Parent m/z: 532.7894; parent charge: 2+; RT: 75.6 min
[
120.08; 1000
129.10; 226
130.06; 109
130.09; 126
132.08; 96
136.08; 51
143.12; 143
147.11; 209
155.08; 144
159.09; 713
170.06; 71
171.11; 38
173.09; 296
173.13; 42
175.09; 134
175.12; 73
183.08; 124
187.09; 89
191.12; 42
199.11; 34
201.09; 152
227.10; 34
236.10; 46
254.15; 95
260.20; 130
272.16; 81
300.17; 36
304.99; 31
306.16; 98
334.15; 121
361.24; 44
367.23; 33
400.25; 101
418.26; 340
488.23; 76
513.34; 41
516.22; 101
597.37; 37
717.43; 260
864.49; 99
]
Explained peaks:
| m/z | ion |
|---|---|
| 120.08 | imm F |
| 129.10 | y1-H2O |
| 130.09 | y1-NH3 |
| 143.12 | internal LG-CO |
| 147.11 | y1 |
| 159.09 | imm W |
| 171.11 | internal LG |
| 173.09 | a2 |
| 183.08 | b2-H2O |
| 201.09 | b2 |
| 260.20 | y2 |
| 300.17 | internal WL |
| 306.16 | internal FW-CO |
| 334.15 | internal FW |
| 361.24 | y3 |
| 400.25 | y4-H2O |
| 418.26 | y4 |
| 513.34 | y5-H2O |
| 516.22 | b4-H2O |
| 717.43 | y6 |
| 864.49 | y7 |
Proposed sequence: EAFWLGTLK, probability 99%
Modified residues: none
Formula: C52H77N11O13
Monoisotopic mass: 1063.5702 Da
Intensity explained: 77%
Bond coverage: 6 of 8
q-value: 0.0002
Order taken from the database: E1-A2, W4-L5

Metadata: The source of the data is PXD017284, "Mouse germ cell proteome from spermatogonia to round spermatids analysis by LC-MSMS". Organism: Mus musculus. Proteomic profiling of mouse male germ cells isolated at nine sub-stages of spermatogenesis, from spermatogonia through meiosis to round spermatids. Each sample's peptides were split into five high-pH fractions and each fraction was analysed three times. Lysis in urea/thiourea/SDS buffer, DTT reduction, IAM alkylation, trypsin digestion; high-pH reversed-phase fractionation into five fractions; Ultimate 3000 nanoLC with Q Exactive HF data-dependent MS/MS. Sample details: material: male germ cells; fraction: fraction 4. For digestion, trypsin was used. Instrument and fragmentation method: Q Exactive HF, HCD.